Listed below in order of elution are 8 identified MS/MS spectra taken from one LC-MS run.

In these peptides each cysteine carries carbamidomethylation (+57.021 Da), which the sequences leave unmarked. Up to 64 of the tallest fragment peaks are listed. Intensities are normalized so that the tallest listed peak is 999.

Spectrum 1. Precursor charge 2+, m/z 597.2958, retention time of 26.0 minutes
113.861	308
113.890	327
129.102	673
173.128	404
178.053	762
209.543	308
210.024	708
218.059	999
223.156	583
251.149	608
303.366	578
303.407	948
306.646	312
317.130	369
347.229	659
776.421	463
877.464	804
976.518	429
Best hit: GCVTSEADVKK
Match probability: 90%
Close rivals: n/a
Precursor error: +1.1 ppm
Bonds covered: 3 of 10
Peak identities: y7 = 776.421, y8 = 877.464, y9 = 976.518, b2 = 218.059, b3 = 317.130, y1-H2O = 129.102

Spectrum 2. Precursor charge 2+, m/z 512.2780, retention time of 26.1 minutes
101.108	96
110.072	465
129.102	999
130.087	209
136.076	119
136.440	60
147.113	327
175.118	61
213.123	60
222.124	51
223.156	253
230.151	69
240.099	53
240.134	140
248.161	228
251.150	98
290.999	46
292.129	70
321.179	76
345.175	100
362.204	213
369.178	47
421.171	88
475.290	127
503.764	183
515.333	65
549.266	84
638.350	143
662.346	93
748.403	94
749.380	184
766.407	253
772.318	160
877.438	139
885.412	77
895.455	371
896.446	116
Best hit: KEQYLNTK
Match probability: 99%
Close rivals: n/a
Precursor error: +1.7 ppm
Bonds covered: 7 of 7
Peak identities: y1 = 147.113, y2 = 248.161, y3 = 362.204, y4 = 475.290, y5 = 638.350, y6 = 766.407, y7 = 895.455, b4 = 549.266, b5 = 662.346, b7 = 877.438, y1-H2O = 129.102, y1-NH3 = 130.087, y3-NH3 = 345.175, y6-H2O = 748.403, y6-NH3 = 749.380, b2-H2O = 240.134, b3-NH3 = 369.178, a1 = 101.108, a2 = 230.151, precursor-NH3^2 = 503.764, int. QY = 292.129, int. EQY = 421.171, Imm-Y = 136.076

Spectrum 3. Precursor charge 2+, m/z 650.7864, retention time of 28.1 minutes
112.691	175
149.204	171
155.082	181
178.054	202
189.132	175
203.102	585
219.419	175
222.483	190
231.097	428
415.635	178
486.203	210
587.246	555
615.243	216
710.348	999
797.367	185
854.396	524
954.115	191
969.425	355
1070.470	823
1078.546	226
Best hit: TETDGSPSTSYR
Match probability: 90%
Close rivals: n/a
Precursor error: +0.3 ppm
Bonds covered: 4 of 11
Peak identities: y6 = 710.348, y8 = 854.396, y9 = 969.425, y10 = 1070.470, b2 = 231.097, a2 = 203.102

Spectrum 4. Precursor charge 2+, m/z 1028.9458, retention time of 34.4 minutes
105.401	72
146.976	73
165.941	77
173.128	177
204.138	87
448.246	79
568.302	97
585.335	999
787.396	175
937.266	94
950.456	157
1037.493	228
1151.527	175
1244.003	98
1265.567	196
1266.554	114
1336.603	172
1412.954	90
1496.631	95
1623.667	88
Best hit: SLGTSDCANNSYSDPNQVK
Match probability: 90%
Close rivals: n/a
Precursor error: -1.6 ppm
Bonds covered: 8 of 18
Peak identities: y5 = 585.335, y7 = 787.396, y8 = 950.456, y9 = 1037.493, y10 = 1151.527, y11 = 1265.567, y12 = 1336.603, y13 = 1496.631, y5-NH3 = 568.302, a2 = 173.128

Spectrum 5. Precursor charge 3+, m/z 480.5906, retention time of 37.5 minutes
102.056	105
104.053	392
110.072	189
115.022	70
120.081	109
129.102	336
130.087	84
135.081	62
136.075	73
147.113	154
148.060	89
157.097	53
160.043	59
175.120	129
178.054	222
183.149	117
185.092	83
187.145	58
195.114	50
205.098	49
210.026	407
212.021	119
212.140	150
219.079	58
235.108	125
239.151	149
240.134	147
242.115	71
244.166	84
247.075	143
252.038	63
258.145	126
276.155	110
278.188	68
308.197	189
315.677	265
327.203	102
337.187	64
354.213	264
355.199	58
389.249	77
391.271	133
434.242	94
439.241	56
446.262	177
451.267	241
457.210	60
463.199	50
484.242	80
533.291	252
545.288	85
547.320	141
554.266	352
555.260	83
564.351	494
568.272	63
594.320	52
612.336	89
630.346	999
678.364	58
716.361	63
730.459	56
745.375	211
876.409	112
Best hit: KQPPIMDPSGLEK
Match probability: 99%
Close rivals: n/a
Precursor error: +0.7 ppm
Bonds covered: 9 of 12
Peak identities: y1 = 147.113, y2 = 276.155, y4 = 446.262, y5 = 533.291, y6 = 630.346, y6^2 = 315.677, y7 = 745.375, y8 = 876.409, b3 = 354.213, b4 = 451.267, b5 = 564.351, y1-H2O = 129.102, y1-NH3 = 130.087, y2-H2O = 258.145, y6-H2O = 612.336, b2-H2O = 239.151, b2-NH3 = 240.134, b2-H2O^2 = 120.081, b3-NH3 = 337.187, b4-NH3 = 434.242, b5-NH3 = 547.320, b6-NH3 = 678.364, int. PS-CO = 157.097, int. PS = 185.092, int. PP = 195.114, int. MD-CO = 219.079, int. PSG = 242.115, int. MD = 247.075, int. PPI = 308.197, int. PSGL = 355.199, int. PPIM = 439.241, int. PIMD = 457.210, int. PSGLE = 484.242, int. PPIMD = 554.266, Imm-E = 102.056, Imm-M = 104.053

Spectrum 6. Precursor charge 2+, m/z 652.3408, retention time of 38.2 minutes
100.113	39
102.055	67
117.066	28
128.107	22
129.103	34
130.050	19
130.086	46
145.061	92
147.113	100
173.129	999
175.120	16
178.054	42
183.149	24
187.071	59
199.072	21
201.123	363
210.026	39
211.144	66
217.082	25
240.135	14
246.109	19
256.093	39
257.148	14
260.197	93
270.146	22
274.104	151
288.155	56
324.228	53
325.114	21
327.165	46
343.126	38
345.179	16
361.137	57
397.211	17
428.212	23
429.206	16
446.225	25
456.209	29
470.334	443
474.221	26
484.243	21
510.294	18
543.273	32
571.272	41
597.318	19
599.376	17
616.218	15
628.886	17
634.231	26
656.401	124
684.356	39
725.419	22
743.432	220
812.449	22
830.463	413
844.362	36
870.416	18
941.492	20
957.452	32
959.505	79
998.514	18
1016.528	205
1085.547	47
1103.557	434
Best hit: SLSGESSGEPLIK
Match probability: 99%
Close rivals: n/a
Precursor error: +0.3 ppm
Bonds covered: 10 of 12
Peak identities: y1 = 147.113, y2 = 260.197, y4 = 470.334, y5 = 599.376, y6 = 656.401, y7 = 743.432, y8 = 830.463, y9 = 959.505, y10 = 1016.528, y11 = 1103.557, b2 = 201.123, b3 = 288.155, b4 = 345.179, b5 = 474.221, y1-H2O = 129.103, y1-NH3 = 130.086, y7-H2O = 725.419, y8-H2O = 812.449, y9-H2O = 941.492, y10-H2O = 998.514, y11-H2O = 1085.547, y11-H2O^2 = 543.273, b3-H2O = 270.146, b4-H2O = 327.165, b5-H2O = 456.209, a2 = 173.129, a5 = 446.225, int. SG-CO = 117.066, int. SG = 145.061, int. PL-CO = 183.149, int. GE = 187.071, int. ES-H2O = 199.072, int. PL = 211.144, int. ES = 217.082, int. SGE-H2O = 256.093, int. SGE = 274.104, int. PLI = 324.228, int. SGES = 361.137, int. GEPL = 397.211, Imm-E = 102.055

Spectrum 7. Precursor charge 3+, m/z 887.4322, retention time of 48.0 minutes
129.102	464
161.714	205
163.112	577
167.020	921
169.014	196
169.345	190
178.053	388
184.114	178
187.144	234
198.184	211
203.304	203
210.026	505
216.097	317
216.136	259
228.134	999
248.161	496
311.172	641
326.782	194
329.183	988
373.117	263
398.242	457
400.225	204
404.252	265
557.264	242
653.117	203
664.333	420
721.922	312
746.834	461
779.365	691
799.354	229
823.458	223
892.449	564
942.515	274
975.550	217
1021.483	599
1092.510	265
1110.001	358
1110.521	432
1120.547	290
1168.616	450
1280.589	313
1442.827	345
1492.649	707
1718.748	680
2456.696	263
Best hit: INTLAVSKDPEPDCVEIDMEGVTK
Match probability: 99%
Close rivals: n/a
Precursor error: +1.0 ppm
Bonds covered: 13 of 23
Peak identities: y2 = 248.161, y4 = 404.252, y6 = 664.333, y7 = 779.365, y8 = 892.449, y9 = 1021.483, y10 = 1120.547, y11 = 1280.589, y13 = 1492.649, y13^2 = 746.834, y15 = 1718.748, y20^2 = 1110.001, b2 = 228.134, b3 = 329.183, b9 = 942.515, b11 = 1168.616, y1-H2O = 129.102, b3-H2O = 311.172, int. NT = 216.097, int. SK = 216.136, int. PDC = 373.117

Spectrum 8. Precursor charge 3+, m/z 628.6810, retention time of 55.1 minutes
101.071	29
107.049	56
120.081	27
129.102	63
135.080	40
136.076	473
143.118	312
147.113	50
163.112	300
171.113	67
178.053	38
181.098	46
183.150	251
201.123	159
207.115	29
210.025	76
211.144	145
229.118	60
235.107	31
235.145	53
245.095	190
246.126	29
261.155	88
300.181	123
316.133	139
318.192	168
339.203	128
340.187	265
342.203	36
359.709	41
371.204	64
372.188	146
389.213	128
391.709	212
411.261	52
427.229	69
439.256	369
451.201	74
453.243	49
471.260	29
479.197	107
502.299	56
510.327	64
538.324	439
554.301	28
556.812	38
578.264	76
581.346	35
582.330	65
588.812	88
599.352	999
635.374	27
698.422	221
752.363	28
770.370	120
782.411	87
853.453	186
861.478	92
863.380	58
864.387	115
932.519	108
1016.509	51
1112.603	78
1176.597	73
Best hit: GIPIEVVPM[Oxidation]AYVPIQNK
Match probability: 99%
Close rivals: n/a
Precursor error: -0.8 ppm
Bonds covered: 10 of 16
Peak identities: y1 = 147.113, y2 = 261.155, y3 = 389.213, y4 = 502.299, y5 = 599.352, y5^2 = 300.181, y6 = 698.422, y7 = 861.478, y8 = 932.519, y10 = 1176.597, y10^2 = 588.812, b2 = 171.113, y1-H2O = 129.102, y3-H2O = 371.204, y3-NH3 = 372.188, y5-NH3 = 582.330, y10-CH4SO = 1112.603, y10-CH4SO^2 = 556.812, a2 = 143.118, int. PM[Oxidation]A = 316.133, int. PIQ = 339.203, int. PIE = 340.187, int. IEV = 342.203, int. PIEV = 439.256, int. PIQN = 453.243, int. PM[Oxidation]AY = 479.197, int. PIEVV = 538.324, int. PM[Oxidation]AYV = 578.264, int. PIEVVP = 635.374, Imm-Q = 101.071, Imm-Y = 136.076

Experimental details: Cleavage enzyme: trypsin. The instrument in this experiment was Q Exactive; ions were fragmented by HCD.